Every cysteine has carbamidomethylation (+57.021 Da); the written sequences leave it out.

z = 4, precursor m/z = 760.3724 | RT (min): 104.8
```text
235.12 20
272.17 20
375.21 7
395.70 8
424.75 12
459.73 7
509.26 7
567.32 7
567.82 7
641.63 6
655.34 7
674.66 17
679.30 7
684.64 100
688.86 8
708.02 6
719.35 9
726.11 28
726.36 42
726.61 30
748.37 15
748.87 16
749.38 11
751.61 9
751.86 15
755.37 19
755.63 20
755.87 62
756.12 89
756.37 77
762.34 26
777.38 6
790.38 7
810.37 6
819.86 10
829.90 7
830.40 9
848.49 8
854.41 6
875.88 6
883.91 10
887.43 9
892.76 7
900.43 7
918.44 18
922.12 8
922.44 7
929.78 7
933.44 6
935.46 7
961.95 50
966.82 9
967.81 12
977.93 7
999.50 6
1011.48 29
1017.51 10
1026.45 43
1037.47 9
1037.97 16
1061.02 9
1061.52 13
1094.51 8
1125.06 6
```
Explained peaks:
y5: 679.30
y12++: 762.34
y13++ +D: 819.86
y14++ +K: 883.91
y15++ +V: 933.44
y16++ +G: 961.95
y16+++: 641.63
y17++ +V: 1011.48
y17+++: 674.66
y18++ +V: 1061.02
y19++ +Q: 1125.06
y23+++: 892.76
y24+++ +Q: 935.46
y25+++ +P: 967.81
y25++++: 726.11
b2 +HP: 235.12
b6: 719.35
b7 +A: 790.38
b7++: 395.70
b8 +Q: 918.44
b8++: 459.73
b9 +V: 1017.51
b9++: 509.26
b8-H2O: 900.43
b9-H2O: 999.50
parent-H2O++++: 755.87
parent-NH3++++: 756.12
y25++++ iso1: 726.36
y25++++ iso2: 726.61
parent-NH3++++ iso1: 756.37
y18++ iso1: 1061.52
Putative IDs:
* HPQVQEAQVVGVKDERMGEEICACIR (near certain, 99%)
Calculated mass: 3037.4532 Da
Bonds covered: 13 of 25
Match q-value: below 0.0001
Organism: Mus musculus

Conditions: The sample was sourced from Mus musculus. Recorded for this sample: material: primary hepatocytes; genotype: liver-specific Cluh knockout. Proteins were subjected to digestion with trypsin. Which instrument and fragmentation? Q Exactive and HCD.